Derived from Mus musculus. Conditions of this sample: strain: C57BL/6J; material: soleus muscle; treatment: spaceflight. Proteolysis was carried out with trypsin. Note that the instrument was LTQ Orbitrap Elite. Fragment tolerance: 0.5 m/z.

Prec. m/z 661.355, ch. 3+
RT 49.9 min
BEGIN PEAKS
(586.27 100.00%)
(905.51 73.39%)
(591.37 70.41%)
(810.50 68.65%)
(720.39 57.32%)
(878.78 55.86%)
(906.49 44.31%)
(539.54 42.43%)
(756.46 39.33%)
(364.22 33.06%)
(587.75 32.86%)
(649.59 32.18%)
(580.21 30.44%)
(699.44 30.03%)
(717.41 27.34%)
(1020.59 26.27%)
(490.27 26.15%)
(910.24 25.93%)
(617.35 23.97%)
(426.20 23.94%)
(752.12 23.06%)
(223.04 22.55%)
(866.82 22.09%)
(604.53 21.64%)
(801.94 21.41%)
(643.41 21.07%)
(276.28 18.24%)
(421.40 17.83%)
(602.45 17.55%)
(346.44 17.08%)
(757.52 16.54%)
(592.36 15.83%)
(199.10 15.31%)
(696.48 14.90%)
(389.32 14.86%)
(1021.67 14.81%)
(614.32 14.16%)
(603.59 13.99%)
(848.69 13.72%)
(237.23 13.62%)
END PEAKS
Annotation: 276.28 (y2), 490.27 (y4), 720.39 (y6), 905.51 (y8), 878.78 (y14^2+), 586.27 (y14^3+), 364.22 (b3), 539.54 (b8^2+), 199.10 (a2), 389.32 (y3 or b6^2+), 591.37 (y5 or b5), 696.48 (y11^2+ or b11^2+), 906.49 (y8 isotope)
Best candidate: LIHVQK(+58.01)WNGQETTLTR (confidence 0.65)
Measured neutral mass: 1981.043 Da